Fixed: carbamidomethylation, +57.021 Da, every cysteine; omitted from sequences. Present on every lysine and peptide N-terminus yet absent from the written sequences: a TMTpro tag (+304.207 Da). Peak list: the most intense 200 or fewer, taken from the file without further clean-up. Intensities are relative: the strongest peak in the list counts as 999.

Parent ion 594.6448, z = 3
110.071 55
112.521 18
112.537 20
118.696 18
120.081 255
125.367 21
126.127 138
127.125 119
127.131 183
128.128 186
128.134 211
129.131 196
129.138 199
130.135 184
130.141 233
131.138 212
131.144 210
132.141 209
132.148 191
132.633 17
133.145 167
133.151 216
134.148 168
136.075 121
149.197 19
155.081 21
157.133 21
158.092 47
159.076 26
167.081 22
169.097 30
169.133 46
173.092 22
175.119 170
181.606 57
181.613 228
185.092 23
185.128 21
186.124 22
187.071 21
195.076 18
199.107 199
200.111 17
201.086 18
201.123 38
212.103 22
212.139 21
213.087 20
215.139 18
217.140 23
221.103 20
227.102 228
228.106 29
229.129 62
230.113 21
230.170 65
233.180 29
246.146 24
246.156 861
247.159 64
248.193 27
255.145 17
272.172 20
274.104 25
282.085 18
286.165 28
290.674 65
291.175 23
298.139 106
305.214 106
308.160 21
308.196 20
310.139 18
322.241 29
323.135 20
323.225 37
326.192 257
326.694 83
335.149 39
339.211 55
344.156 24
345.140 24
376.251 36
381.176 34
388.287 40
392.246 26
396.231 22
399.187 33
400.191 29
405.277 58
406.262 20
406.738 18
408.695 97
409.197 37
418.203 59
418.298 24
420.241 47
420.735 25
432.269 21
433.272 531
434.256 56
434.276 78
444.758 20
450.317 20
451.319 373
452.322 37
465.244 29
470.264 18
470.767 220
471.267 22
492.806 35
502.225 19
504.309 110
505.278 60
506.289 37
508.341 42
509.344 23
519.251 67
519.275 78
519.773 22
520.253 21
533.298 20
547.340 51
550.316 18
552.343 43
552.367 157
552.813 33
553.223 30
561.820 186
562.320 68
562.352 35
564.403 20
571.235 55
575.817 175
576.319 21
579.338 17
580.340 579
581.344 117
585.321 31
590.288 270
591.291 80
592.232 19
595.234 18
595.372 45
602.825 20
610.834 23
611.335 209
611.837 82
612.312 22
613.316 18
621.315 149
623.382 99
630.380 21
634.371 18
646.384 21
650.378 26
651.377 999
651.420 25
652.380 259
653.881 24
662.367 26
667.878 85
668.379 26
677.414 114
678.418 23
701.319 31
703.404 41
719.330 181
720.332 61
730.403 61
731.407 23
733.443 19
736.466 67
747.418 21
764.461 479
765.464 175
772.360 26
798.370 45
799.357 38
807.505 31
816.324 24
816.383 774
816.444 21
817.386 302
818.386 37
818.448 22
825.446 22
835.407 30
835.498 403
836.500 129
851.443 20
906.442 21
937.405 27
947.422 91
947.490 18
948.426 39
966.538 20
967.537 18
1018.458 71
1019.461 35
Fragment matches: y1+ +R (175.12); y2+ +A (246.16); y4+ +GD (418.20); y5+ +T (519.25); y6+ +A (590.29); y7+ +E (719.33); y8+ +P (816.38); y8++ (408.70); y9+ +M (947.42); y10+ +A (1018.46); b1+ +Q (433.27); b2+ +F (580.34); b3+ +A (651.38); b4+ +L (764.46); b5+ +A (835.50); b6+ +M (966.54); y1-NH3+ (158.09); y2-NH3+ (229.13); y3-NH3+ (344.16); y4-H2O+ (400.19); y5-NH3+ (502.23); y7-H2O+ (701.32); y8-H2O+ (798.37); y8-NH3+ (799.36); a1+ (405.28); a2+ (552.34); a3+ (623.38); a4+ (736.47); a5+ (807.51); int(AT-H2O) (155.08); int(AL-CO) (157.13); int(TG) (159.08); int(AT) (173.09); int(AL) (185.13); int(DA) (187.07); int(PE-CO) (199.11); int(EA) (201.09); int(ATG-H2O) (212.10); int(PE) (227.10); int(ATG) (230.11); int(TGD) (274.10); int(PEA) (298.14); int(ATGD) (345.14); int(PEAT) (399.19); int(PEATGD) (571.24); immonium F (120.08); tag ion (305.21); reporter (126.13); reporter (127.13); reporter (127.13); reporter (128.13); reporter (128.13); reporter (129.13); reporter (129.14); reporter (130.14); reporter (130.14); reporter (131.14); reporter (131.14); reporter (132.14); reporter (132.15); reporter (133.15); reporter (133.15); reporter (134.15); int(PE-CO) isotope (200.11); int(PE) isotope (228.11); y2+ isotope (247.16); y8++ isotope (409.20); b1+ isotope (434.28); y5+ isotope (520.25); b2+ isotope (581.34); y6+ isotope (591.29); b3+ isotope (652.38); y7+ isotope (720.33); b4+ isotope (765.46); y8+ isotope (817.39); y8+ 2nd isotope (818.39); b5+ isotope (836.50); y9+ isotope (948.43); b6+ isotope (967.54); y10+ isotope (1019.46)
Matches:
1. QFALAMPEATGDAR: very strong
PTMs: only the fixed ones; Elemental formula: C71[13C]7H125N19[15N]2O24S; Calculated monoisotopic mass: 1780.9103 Da; Precursor mass error: +1.3 ppm; Intensity explained: 68%; Bond coverage: 12 of 13; Protein: Probable cysteine--tRNA ligase, mitochondrial (CARS2, Q9HA77); Protein's organism: Homo sapiens; Observed mass: 1780.913 Da

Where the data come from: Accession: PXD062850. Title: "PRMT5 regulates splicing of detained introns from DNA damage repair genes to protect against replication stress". Material from Homo sapiens was analysed. Sample details: material: Merkel cell carcinoma cells. Protease: trypsin. How were the spectra acquired? On Orbitrap Eclipse, using HCD.